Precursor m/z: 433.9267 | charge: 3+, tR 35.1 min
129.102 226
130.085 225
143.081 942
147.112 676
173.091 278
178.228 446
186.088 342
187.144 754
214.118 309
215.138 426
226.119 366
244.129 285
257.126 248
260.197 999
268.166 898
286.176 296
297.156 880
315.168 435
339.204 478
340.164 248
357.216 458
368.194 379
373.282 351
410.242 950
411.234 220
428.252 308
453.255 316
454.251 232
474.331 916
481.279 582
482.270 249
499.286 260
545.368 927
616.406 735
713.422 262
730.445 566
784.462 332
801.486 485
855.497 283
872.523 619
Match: AAATIAANAATIIK - 99%
Mods: none
Formula: C57H102N16O18
Theoretical neutral mass: 1298.7558 Da
Error: +1.9 ppm
Assigned peaks:
129.102 226 y1-H2O
130.085 225 y1-NH3
143.081 942 b2
147.112 676 y1
173.091 278 int AT
178.228 446 ?
186.088 342 int AN
187.144 754 y3(2+)
214.118 309 b3
215.138 426 int TI
226.119 366 int AAT-H2O
244.129 285 int AAT
257.126 248 int AAN
260.197 999 y2
268.166 898 int ATI-H2O
286.176 296 int ATI
297.156 880 b4-H2O
315.168 435 b4
339.204 478 ?
340.164 248 ?
357.216 458 y7-NH3(2+)
368.194 379 ?
373.282 351 y3
410.242 950 b5-H2O
411.234 220 ?
428.252 308 b5
453.255 316 ?
454.251 232 ?
474.331 916 y4
481.279 582 b6-H2O
482.270 249 ?
499.286 260 b6
545.368 927 y5
616.406 735 y6
713.422 262 y7-NH3
730.445 566 y7
784.462 332 y8-NH3
801.486 485 y8
855.497 283 y9-NH3
872.523 619 y9

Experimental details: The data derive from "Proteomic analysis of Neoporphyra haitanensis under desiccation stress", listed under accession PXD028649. The sample comes from Pyropia haitanensis. Conditions of this sample: material: thalli; treatment: desiccation to 5% relative water content. Proteins were subjected to digestion with trypsin. MS/MS on Orbitrap Fusion Lumos, fragmentation by HCD.